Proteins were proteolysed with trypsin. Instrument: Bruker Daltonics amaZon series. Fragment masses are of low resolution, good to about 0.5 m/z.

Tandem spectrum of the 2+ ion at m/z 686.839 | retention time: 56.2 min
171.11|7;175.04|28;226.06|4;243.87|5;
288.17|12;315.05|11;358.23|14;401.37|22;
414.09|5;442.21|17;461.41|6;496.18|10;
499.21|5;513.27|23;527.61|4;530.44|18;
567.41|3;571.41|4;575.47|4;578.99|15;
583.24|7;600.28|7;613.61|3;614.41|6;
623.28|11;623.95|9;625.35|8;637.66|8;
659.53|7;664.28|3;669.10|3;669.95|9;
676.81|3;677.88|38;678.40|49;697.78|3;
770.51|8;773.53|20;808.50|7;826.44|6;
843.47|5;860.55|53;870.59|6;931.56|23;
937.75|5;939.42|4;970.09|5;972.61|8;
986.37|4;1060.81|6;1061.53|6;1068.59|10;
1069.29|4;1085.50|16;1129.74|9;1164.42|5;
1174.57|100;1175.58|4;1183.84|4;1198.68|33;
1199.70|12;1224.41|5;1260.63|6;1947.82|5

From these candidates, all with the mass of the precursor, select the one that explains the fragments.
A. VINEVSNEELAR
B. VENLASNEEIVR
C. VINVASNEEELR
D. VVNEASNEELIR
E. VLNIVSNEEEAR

Select D (VVNEASNEELIR).

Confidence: 0.99
Fragment matches:
a2	171.11
y1	175.04
y2	288.17
y3	401.37
b4	442.21
b5-NH3	496.18
b5	513.27
y4	530.44
y10-H2O 2+	578.99
b6-NH3	583.24
b6	600.28
y11 2+	637.66
y5	659.53
parent-H2O 2+	677.88
y6	773.53
b8-NH3	826.44
y7	860.55
y8	931.56
b9	972.61
b10-NH3	1068.59
b10	1085.50
y10	1174.57
y10 iso1	1175.58
b11	1198.68
b11 iso1	1199.70